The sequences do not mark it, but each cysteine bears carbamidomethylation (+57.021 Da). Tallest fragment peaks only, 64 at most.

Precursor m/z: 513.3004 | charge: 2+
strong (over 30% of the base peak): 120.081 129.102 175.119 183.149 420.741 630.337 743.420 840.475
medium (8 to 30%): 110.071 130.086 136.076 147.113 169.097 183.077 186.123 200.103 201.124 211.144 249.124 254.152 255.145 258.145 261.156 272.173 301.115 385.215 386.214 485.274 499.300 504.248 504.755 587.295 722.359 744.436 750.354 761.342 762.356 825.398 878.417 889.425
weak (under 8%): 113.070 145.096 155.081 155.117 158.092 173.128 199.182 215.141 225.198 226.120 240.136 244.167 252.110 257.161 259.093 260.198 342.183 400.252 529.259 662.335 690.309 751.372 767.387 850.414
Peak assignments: y1 175.119; y2 272.173; y3 386.214; y4 499.300; y5 630.337; y6 743.420; y7 840.475; y7++ 420.741; b2 186.123; y1-NH3 158.092; y2-NH3 255.145; b2-NH3 169.097; internal-PLM 342.183
Top hit: GKPLMLNPR, probability 0.99
PTMs: none | Formula: C45H80N14O11S | Precursor error: +1.0 ppm | Share of listed intensity explained: 36% | Bonds covered: 7 of 8 | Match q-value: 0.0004 | Organism: Bos taurus | Precursor neutral mass: 1024.586 Da | Order not fixed by the main ion series: G1-K2

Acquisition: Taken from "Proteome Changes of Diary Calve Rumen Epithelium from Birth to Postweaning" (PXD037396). Origin (species): Bos taurus. Conditions of this sample: strain: Holstein; material: rumen epithelium. The peptides come from proteins digested with trypsin. For these measurements the instrument was Q Exactive HF and fragmentation was done by HCD.